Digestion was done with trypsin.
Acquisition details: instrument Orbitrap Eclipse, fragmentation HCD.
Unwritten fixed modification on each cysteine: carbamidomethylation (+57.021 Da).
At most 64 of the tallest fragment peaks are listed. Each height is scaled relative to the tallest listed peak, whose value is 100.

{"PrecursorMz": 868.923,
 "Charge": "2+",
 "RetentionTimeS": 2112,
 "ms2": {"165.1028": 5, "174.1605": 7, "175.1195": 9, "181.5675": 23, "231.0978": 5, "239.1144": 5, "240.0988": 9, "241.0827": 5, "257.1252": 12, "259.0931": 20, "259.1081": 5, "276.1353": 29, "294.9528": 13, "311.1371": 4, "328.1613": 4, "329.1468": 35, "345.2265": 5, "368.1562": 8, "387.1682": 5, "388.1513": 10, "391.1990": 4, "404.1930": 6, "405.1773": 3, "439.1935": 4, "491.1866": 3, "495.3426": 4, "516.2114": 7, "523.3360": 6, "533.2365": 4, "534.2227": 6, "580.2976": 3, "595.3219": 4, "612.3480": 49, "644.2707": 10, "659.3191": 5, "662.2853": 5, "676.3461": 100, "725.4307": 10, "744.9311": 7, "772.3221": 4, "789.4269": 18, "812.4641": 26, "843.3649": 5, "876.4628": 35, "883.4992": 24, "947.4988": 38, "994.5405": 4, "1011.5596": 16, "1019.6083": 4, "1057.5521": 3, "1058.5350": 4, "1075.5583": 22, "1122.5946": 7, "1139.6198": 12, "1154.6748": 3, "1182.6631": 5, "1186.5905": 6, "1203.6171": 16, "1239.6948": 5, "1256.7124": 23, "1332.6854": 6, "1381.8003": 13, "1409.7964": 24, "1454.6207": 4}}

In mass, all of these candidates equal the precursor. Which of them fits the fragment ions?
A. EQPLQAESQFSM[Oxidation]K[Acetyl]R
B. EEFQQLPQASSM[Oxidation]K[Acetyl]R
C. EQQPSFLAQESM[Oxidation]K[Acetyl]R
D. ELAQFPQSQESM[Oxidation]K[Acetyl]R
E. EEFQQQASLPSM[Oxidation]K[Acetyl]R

EEFQQQASLPSM[Oxidation]K[Acetyl]R, candidate E.

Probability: 0.99
Assignments: y5 at 676.3461, y5-CH4SO at 612.3480, y8 at 947.4988, y7 at 876.4628, internal FQ at 276.1353, y7-CH4SO at 812.4641, y8-CH4SO at 883.4992, y9 at 1075.5583, b2 at 259.0931, y6 at 789.4269, y9-CH4SO at 1011.5596, y10 at 1203.6171, internal QQ at 257.1252, y10-CH4SO at 1139.6198, b5-H2O at 644.2707, y6-CH4SO at 725.4307, b3-H2O at 388.1513, y1 at 175.1195, b4-H2O at 516.2114, b4 at 534.2227, internal FQQ at 404.1930, y10-NH3 at 1186.5905, a2 at 231.0978, y5-NH3 at 659.3191, b7-H2O at 843.3649, internal EFQ-H2O at 387.1682, y2 at 345.2265, b5 at 662.2853, b2-H2O at 241.0827, y9-NH3 at 1058.5350, internal EFQQ at 533.2365, internal QQA at 328.1613, b6-H2O at 772.3221, internal EFQ at 405.1773, y9-H2O at 1057.5521